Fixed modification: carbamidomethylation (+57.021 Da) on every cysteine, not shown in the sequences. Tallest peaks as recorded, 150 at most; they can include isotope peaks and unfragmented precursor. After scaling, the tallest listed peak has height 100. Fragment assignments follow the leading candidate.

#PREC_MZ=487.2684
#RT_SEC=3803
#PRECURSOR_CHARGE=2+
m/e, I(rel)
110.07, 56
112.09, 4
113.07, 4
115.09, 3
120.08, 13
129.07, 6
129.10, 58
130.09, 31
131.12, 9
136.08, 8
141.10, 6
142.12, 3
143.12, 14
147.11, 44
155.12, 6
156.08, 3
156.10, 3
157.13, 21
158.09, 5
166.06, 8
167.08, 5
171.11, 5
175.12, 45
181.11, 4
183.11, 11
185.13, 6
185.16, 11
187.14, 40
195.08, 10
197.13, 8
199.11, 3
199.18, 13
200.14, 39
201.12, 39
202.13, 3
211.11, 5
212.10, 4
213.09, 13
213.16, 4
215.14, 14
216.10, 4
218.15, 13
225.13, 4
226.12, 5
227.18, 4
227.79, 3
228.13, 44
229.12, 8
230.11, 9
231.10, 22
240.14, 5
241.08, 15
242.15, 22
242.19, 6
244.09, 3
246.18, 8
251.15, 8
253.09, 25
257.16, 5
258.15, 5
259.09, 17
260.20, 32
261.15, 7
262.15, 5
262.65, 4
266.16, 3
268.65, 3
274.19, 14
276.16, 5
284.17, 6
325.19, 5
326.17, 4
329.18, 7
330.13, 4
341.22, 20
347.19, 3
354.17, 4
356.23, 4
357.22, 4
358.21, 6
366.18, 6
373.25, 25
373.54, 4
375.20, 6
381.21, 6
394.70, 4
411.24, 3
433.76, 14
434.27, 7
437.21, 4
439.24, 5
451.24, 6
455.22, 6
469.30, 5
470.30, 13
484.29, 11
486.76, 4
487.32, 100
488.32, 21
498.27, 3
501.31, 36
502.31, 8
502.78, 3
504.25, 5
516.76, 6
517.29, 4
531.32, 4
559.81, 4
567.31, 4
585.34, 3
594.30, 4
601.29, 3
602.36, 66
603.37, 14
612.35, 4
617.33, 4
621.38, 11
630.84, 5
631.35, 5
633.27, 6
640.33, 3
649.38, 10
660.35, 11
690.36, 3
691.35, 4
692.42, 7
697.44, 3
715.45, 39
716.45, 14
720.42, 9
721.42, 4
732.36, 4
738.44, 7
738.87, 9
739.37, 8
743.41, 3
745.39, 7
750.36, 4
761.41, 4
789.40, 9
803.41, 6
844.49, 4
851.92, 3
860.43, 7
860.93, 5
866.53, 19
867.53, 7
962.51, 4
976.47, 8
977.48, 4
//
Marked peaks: 112.09 R-NH3 immonium, 158.09 y(1)-NH3, 175.12 y(1), 231.10 a(2), 241.08 b(2)-H2O, 257.16 y(2)-NH3, 259.09 b(2), 274.19 y(2), 329.18 TQV internal, 354.17 b(3)-H2O, 356.23 y(3)-NH3, 373.25 y(3), 484.29 y(4)-NH3, 501.31 y(4), 502.31 y(4) iso1, 602.36 y(5), 603.37 y(5) iso1, 715.45 y(6), 716.45 y(6) iso1, 844.49 y(7)
Ranked matches:
  EELTQVVR [near certain, 99%]
Theoretical neutral mass: 972.5240 Da
Precursor error: -1.8 ppm
Intensity explained: 22%

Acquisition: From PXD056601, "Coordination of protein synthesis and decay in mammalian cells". Sampled organism(s): Mus musculus. The digest was prepared with trypsin. Instrument: Orbitrap Exploris 480; fragmentation: HCD.